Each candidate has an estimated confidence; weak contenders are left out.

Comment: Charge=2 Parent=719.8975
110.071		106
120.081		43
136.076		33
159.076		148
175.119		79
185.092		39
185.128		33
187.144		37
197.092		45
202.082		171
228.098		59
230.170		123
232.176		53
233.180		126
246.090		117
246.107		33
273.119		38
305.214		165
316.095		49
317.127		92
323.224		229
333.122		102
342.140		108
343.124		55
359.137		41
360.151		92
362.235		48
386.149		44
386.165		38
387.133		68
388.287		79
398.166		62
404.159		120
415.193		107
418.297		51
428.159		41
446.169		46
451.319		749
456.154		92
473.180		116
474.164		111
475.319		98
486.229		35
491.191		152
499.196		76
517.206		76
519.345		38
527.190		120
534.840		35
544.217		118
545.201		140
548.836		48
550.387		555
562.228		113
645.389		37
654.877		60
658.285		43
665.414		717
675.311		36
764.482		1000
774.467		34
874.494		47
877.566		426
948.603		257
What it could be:
* SASNMAIVDVK(tmtpro) | 99%
Modifications: a TMTpro tag on K11; Molecular formula: C55[13C]7H108N14[15N]2O20S; Precursor error: -1.2 ppm; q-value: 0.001; From protein: Alpha-2-macroglobulin (A2M, P01023); Location: 1374-1384; Organism: Homo sapiens; Measured neutral mass: 1437.780 Da; Residues the ladder does not order: S1-A2
Ions assigned:
110.071		106 n/a
120.081		43 n/a
136.076		33 n/a
159.076		148 b2
175.119		79 n/a
185.092		39 n/a
185.128		33 internal AI
187.144		37 n/a
197.092		45 n/a
202.082		171 internal SN
228.098		59 b3-H2O
230.170		123 n/a
232.176		53 n/a
233.180		126 n/a
246.090		117 internal NM
246.107		33 b3
273.119		38 internal ASN
305.214		165 cleaved tag
316.095		49 n/a
317.127		92 internal NMA
323.224		229 n/a
333.122		102 internal SNM
342.140		108 b4-H2O
343.124		55 b4-NH3
359.137		41 n/a
360.151		92 b4
362.235		48 n/a
386.149		44 n/a
386.165		38 n/a
387.133		68 n/a
388.287		79 n/a
398.166		62 n/a
404.159		120 internal ASNM
415.193		107 n/a
418.297		51 n/a
428.159		41 n/a
446.169		46 n/a
451.319		749 y1
456.154		92 n/a
473.180		116 b5-H2O
474.164		111 b5-NH3
475.319		98 n/a
486.229		35 n/a
491.191		152 b5
499.196		76 n/a
517.206		76 n/a
519.345		38 n/a
527.190		120 n/a
534.840		35 n/a
544.217		118 b6-H2O
545.201		140 b6-NH3
548.836		48 n/a
550.387		555 y2
562.228		113 b6
645.389		37 n/a
654.877		60 n/a
658.285		43 b7-NH3
665.414		717 y3
675.311		36 b7
764.482		1000 y4
774.467		34 n/a
874.494		47 n/a
877.566		426 y5
948.603		257 y6

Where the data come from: Sample organism: Homo sapiens. Digestion was done with trypsin. Instrument and fragmentation method: Orbitrap Exploris 480, HCD.